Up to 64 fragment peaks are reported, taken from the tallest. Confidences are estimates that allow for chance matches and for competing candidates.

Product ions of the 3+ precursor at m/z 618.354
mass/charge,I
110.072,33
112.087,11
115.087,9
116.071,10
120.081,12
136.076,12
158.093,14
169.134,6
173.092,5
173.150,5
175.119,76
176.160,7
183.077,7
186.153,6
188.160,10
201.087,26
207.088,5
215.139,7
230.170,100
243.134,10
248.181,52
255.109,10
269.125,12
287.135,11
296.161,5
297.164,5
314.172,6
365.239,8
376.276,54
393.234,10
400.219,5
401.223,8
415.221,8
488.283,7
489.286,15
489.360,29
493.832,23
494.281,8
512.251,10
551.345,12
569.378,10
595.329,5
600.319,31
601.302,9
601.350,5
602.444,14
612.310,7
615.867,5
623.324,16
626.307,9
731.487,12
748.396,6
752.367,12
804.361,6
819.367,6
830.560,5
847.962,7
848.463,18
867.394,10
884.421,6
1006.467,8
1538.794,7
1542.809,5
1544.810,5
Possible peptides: {"(tmt)-YTEEN(deam)RVEIIK(tmt)": "99%"}
Mods: a TMT 6/10/11-plex tag on the N-terminus, deamidation on N5 and a TMT 6/10/11-plex tag on K11 | Calculated mass: 1852.0348 Da | Share of listed intensity explained: 42% | Bonds covered: 10 of 10 | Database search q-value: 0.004 | Neutral mass: 1852.040 Da | Residues the ladder does not order: none
Fragment assignments: 230.170 is cleaved tag, 376.276 is y1, 489.360 is y2, 493.832 is y6 2+, 623.324 is b3, 602.444 is y3, 136.076 is immonium Y, 551.345 is y7 2+, 731.487 is y4, 752.367 is b4, 112.087 is immonium R-NH3, 393.234 is b1, 867.394 is b5, 512.251 is b6 2+, 626.307 is b8 2+, 494.281 is b2, 1006.467 is b6-NH3, 365.239 is a1, 615.867 is y8 2+, 830.560 is y5, 595.329 is a3

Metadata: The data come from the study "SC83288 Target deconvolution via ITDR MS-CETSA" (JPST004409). Sample from Plasmodium falciparum. Sample details: run type: fraction series; material: live cells; treatment: SC83288 dose series and vehicle (DMSO); thermal challenge temperature: 37 °C; TMT channels: 10-point SC83288 concentration range and DMSO; fraction: 8. Protease for the digest: trypsin. Note that the data were acquired on Q Exactive with HCD fragmentation.